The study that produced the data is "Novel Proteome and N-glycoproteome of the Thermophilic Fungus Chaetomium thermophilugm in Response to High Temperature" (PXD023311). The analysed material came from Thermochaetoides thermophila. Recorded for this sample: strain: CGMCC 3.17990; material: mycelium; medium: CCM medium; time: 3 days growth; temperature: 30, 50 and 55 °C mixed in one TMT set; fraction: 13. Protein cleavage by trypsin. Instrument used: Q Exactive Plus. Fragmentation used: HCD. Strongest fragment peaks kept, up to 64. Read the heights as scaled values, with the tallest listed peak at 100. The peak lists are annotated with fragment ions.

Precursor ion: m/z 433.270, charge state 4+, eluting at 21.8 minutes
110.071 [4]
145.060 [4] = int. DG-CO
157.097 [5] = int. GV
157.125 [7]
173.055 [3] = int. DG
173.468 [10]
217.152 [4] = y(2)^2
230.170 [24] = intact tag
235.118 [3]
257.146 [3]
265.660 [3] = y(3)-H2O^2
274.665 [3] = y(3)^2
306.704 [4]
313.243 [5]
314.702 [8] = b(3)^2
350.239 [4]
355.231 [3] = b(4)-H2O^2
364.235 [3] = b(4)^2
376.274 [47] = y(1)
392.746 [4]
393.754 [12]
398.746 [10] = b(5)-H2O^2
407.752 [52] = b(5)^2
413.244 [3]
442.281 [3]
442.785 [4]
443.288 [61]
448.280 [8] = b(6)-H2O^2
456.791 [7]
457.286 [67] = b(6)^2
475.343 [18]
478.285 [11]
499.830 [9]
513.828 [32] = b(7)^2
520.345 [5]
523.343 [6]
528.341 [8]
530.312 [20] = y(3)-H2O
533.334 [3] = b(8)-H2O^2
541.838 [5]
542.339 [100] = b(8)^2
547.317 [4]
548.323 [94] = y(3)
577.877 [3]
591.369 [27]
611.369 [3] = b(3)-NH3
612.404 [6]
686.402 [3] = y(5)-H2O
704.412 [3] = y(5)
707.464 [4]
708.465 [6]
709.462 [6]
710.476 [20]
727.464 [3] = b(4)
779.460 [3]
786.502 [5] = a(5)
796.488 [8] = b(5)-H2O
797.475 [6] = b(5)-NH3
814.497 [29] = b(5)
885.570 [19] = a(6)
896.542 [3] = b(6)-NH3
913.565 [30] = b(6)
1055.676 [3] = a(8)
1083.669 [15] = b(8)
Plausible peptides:
1. [TMT6plex]-RIEVSVLGVDGK[TMT6plex]	99%
Calculated mass: 1729.0504 Da | Matched intensity: 70% | Backbone bonds with an ion: 9 of 11 | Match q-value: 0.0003 | Taxon: Chaetomium thermophilum | Observed mass: 1729.051 Da | Order not fixed by the main ion series: R1-E3